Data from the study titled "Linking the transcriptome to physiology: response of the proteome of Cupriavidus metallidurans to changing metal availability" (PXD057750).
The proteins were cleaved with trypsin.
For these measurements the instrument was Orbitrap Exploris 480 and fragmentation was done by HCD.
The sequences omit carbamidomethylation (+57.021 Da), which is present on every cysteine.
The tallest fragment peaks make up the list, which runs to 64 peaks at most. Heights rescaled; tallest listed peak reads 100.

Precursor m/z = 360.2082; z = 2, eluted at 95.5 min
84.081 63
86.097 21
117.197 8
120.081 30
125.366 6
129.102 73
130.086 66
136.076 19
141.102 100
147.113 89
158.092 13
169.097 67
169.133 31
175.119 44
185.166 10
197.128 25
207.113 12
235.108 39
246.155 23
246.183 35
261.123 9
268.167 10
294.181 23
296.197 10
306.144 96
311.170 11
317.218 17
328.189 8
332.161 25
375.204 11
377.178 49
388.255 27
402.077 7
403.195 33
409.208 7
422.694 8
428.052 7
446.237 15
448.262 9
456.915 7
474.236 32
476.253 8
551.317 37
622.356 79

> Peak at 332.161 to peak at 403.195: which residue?
The gap is 71.034, which matches alanine (A), residue mass 71.037.

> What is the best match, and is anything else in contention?
- PAYAAVK, 99%

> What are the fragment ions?
147.113 y1
246.183 y2
317.218 y3
388.255 y4
551.317 y5
622.356 y6
169.097 b2
332.161 b3
403.195 b4
474.236 b5
129.102 y1-H2O
130.086 y1-NH3
141.102 a2
375.204 a4
446.237 a5
207.113 int AY-CO
235.108 int AY
306.144 int AYA
377.178 int AYAA
84.081 imm K-NH3
136.076 imm Y

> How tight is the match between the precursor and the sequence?
Theoretical m/z 360.2080; mass error +0.7 ppm.

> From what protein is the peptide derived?
Leucine/isoleucine/valine transporter subunit, periplasmic-binding component of ABC superfamily (livK1, Q1LKG9), residues 308 to 314.